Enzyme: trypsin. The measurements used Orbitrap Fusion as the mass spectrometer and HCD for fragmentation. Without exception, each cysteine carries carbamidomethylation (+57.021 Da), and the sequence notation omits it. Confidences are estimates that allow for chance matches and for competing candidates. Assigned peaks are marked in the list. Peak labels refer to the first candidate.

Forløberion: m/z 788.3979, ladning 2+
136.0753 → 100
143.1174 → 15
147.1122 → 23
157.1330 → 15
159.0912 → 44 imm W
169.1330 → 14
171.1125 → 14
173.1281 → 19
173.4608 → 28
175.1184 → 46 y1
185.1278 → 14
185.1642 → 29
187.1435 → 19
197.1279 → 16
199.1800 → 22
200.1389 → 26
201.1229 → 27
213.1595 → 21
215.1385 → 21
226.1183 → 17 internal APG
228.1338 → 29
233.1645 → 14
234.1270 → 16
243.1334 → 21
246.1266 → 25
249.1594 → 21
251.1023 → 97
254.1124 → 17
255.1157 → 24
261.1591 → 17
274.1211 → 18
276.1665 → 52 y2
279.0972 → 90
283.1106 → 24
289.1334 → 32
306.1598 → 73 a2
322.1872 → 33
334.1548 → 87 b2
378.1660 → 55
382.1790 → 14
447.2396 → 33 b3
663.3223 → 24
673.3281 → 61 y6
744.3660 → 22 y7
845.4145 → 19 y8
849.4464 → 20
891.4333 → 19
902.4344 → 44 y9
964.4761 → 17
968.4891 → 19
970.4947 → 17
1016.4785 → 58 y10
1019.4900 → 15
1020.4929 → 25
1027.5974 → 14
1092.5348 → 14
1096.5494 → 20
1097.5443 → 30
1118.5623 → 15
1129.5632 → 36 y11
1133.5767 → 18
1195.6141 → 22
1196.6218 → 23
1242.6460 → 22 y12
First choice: WFLLNGTAPGQDTR
Estimated confidence: very high
Modifications: none | Elemental formula: C71H106N20O21 | Error: -1.8 ppm | Share of listed intensity explained: 32% | Cleavages seen: 9 of 13 | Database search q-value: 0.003 | Precursor neutral mass: 1574.781 Da | Order taken from the database: W1-F2, P9-D12